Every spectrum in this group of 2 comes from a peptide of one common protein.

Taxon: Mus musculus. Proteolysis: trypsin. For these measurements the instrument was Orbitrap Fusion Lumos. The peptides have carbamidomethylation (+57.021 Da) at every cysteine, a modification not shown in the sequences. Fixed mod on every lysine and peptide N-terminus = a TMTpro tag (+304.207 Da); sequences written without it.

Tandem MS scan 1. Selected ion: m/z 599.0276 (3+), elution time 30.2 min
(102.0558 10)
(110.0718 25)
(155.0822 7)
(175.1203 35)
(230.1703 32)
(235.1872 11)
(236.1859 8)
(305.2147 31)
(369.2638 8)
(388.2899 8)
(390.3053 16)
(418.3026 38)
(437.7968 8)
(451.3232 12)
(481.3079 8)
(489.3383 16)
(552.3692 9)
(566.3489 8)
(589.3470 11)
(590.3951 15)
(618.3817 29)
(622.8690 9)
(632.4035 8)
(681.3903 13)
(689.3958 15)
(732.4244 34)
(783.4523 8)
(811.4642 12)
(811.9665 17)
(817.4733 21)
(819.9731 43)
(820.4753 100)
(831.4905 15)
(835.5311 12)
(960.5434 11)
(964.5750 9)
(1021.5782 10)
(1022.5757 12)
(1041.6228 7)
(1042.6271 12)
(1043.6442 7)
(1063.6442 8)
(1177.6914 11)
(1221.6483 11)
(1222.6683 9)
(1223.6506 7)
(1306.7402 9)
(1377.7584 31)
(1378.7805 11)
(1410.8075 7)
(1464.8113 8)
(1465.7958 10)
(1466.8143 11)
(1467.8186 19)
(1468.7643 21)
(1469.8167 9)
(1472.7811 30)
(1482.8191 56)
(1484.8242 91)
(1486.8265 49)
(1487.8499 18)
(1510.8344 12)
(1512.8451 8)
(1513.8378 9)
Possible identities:
#1 IAENVEEVKR - 99%
Labelled peaks:
mz,ion
175.1203,y1
835.5311,y4
964.5750,y5
1063.6442,y6
1177.6914,y7
589.3470,y7²⁺
1306.7402,y8
1377.7584,y9
689.3958,y9²⁺
418.3026,b1
489.3383,b2
618.3817,b3
732.4244,b4
831.4905,b5
960.5434,b6
590.3951,y2-NH3
390.3053,a1
102.0558,imm E
305.2147,cleaved tag

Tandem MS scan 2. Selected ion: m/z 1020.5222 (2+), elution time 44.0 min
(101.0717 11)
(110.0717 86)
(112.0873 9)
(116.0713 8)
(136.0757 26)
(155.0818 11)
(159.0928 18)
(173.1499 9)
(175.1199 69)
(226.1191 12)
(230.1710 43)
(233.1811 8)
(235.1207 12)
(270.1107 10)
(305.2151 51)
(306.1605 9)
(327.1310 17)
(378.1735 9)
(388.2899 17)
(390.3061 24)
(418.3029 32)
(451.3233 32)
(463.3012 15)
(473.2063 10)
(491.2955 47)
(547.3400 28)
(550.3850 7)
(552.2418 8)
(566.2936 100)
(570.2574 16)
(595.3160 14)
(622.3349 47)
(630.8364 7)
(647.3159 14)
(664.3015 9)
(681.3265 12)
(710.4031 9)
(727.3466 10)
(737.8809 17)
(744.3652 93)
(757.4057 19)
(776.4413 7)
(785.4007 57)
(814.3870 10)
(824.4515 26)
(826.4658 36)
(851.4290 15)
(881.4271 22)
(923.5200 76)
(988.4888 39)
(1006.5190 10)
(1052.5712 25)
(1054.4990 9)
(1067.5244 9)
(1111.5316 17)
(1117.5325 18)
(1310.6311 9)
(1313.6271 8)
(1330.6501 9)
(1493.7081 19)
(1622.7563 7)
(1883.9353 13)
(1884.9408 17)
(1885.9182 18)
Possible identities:
#1 IEYNVEHAVDYVER - 99%
Labelled peaks:
mz,ion
175.1199,y1
566.2936,y4
681.3265,y5
851.4290,y7
988.4888,y8
1117.5325,y9
1330.6501,y11
1493.7081,y12
1622.7563,y13
418.3029,b1
547.3400,b2
710.4031,b3
824.4515,b4
923.5200,b5
1052.5712,b6
595.3160,b7²⁺
630.8364,b8²⁺
737.8809,b10²⁺
664.3015,y5-NH3
1313.6271,y11-NH3
390.3061,a1
110.0717,imm H
112.0873,imm R-NH3
136.0757,imm Y
305.2151,cleaved tag
Apparently also in the isolation window: WMYPGDGPLQSNDKEQLQAGWSVHPGAQTDR, charge 4, m/z 1020.01; its peaks: b2 622.3349, y6 647.3159, y7 744.3652, b3 785.4007, y8 881.4271, b6 1054.4990, y10 1067.5244, b7 1111.5316, y12 1310.6311

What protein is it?
Syntaxin-1A (Stx1a, O35526).

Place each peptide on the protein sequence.
IAENVEEVKR (47-56), IEYNVEHAVDYVER (233-246).

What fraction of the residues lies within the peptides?
Coverage 8% (24/288 residues).